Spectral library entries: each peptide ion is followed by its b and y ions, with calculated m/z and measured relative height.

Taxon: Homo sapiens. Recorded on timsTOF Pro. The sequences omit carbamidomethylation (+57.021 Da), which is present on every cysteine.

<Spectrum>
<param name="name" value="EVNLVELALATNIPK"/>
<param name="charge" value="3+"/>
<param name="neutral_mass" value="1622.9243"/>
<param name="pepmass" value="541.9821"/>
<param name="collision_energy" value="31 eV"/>
<moz>229.12 343.16 456.25 471.29 555.31 572.34 643.38 756.46 827.50 940.58</moz>
<y>87 100 45 52 58 34 88 69 13 13</y>
<ann>"b2" "b3" "b4" "y4" "b5" "y5" "y6" "y7" "y8" "y9"</ann>
</Spectrum>

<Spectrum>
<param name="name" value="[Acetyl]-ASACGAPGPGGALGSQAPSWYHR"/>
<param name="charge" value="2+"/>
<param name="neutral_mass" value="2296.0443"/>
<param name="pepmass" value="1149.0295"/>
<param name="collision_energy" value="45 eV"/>
<moz>312.18 475.24 489.18 560.21 657.27 845.41 916.44 925.38 1044.50 1131.53 1188.55</moz>
<y>63 69 80 48 83 51 61 68 100 59 40</y>
<ann>"y2" "y3" "b5" "b6" "b7" "y6" "y7" "b11" "y8" "y9" "y10"</ann>
</Spectrum>

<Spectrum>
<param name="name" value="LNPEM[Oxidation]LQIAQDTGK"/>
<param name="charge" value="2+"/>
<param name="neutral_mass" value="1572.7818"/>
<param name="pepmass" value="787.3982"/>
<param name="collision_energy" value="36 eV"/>
<moz>305.18 420.21 548.27 601.27 619.30 714.35 732.39 842.41 860.45 955.49 973.53 1026.53 1120.57 1154.59 1346.66</moz>
<y>90 39 33 18 100 17 38 28 10 22 28 46 33 21 30</y>
<ann>"y3" "y4" "y5" "b5" "y6" "b6" "y7" "b7" "y8" "b8" "y9" "b9" "y10" "b10" "y12"</ann>
</Spectrum>

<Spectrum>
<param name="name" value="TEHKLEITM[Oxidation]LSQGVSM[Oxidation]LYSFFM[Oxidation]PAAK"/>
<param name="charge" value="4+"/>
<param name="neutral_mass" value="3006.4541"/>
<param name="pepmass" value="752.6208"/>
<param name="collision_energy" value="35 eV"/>
<moz>218.15 231.10 368.16 386.24 414.21 426.23 476.76 496.25 533.28 539.26 550.28 595.80 606.82 609.34 650.33 680.34 714.36 738.38 742.87 762.37 792.41 827.41 835.92 851.46 898.42 909.44 914.44 952.51 965.98 1047.52 1077.51 1091.03 1099.55 1164.57 1190.59 1256.61 1299.66 1311.62</moz>
<y>32 7 32 54 29 36 20 31 49 20 29 19 24 29 4 48 17 23 46 18 21 28 17 20 35 17 100 7 16 19 18 13 22 20 17 15 17 3</y>
<ann>"y2" "b2" "b3" "y4" "y7^2+" "b7^2+" "b8^2+" "b4" "y5" "y9^2+" "b9^2+" "y10^2+" "b10^2+" "b5" "b11^2+" "y6" "b12^2+" "b6" "b13^2+" "y13^2+" "b14^2+" "y7" "b15^2+" "b7" "y16^2+" "b16^2+" "y8" "b8" "b17^2+" "b18^2+" "y9" "b19^2+" "b9" "b20^2+" "y10" "y22^2+" "b11" "b22^2+"</ann>
</Spectrum>

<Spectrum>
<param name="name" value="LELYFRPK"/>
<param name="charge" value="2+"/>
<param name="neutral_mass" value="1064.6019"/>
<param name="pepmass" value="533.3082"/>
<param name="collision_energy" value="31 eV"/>
<moz>243.13 244.17 356.22 400.27 547.34 710.40 822.45 823.48 952.53</moz>
<y>21 12 17 16 100 58 17 65 25</y>
<ann>"b2" "y2" "b3" "y3" "y4" "y5" "b6" "y6" "y7"</ann>
</Spectrum>

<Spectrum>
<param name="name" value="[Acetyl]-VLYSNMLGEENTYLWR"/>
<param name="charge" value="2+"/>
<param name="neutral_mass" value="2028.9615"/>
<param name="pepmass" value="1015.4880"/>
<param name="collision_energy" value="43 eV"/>
<moz>361.20 474.28 637.35 738.39 750.35 852.44 863.43 920.45 981.48 1110.52 1167.54 1280.63</moz>
<y>62 81 60 88 100 48 40 27 98 40 65 68</y>
<ann>"y2" "y3" "y4" "y5" "b6" "y6" "b7" "b8" "y7" "y8" "y9" "y10"</ann>
</Spectrum>

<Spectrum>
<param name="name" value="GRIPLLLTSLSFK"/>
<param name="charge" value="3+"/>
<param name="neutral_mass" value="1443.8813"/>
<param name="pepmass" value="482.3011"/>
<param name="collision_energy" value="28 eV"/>
<moz>214.13 294.18 325.72 327.21 381.21 382.26 424.27 494.30 537.35 581.33 616.39 650.43 682.38 763.52 795.46 864.57 908.55</moz>
<y>17 15 31 27 31 19 20 20 100 20 11 64 42 12 7 16 10</y>
<ann>"b2" "y2" "b6^2+" "b3" "y3" "b7^2+" "b4" "y4" "b5" "y5" "y11^2+" "b6" "y6" "b7" "y7" "b8" "y8"</ann>
</Spectrum>